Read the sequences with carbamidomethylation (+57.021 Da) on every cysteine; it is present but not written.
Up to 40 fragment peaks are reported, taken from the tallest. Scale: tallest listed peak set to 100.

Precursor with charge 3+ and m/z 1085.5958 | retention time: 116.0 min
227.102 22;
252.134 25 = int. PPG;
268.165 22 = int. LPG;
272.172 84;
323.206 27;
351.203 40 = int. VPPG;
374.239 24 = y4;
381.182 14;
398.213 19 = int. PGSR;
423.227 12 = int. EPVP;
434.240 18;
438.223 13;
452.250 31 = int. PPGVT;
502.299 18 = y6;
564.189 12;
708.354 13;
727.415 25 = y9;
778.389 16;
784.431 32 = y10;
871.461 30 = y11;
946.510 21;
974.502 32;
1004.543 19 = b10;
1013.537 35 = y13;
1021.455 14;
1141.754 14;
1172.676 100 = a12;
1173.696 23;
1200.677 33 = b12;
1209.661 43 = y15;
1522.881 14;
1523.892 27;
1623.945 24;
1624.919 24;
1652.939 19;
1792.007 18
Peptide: LLPGSRPPGEPVPPGVTPAPEPVAASGPGAGAAGVK
Probability correct: 90%
Modified residues: none; Molecular formula: C146H236N40O44; Error: +6.0 ppm; Explained intensity: 53%; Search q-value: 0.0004; Protein: Cilia- and flagella-associated protein 74 (CFAP74, D4P3R7); Position in protein: 1892-1927; Precursor neutral mass: 3253.766 Da; Stretches of unproven order: L1-E10, P11-V12, P13-E21, P22-V23, P28-A30, G31-A32, A33-K36

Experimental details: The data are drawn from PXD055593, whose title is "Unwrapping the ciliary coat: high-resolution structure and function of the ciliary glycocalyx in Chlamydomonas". Species: Chlamydomonas reinhardtii. Sample conditions: strain: M32; genotype: wild type; material: isolated cilia. Digestion: trypsin. MS instrument: Q Exactive HF | fragmentation: HCD.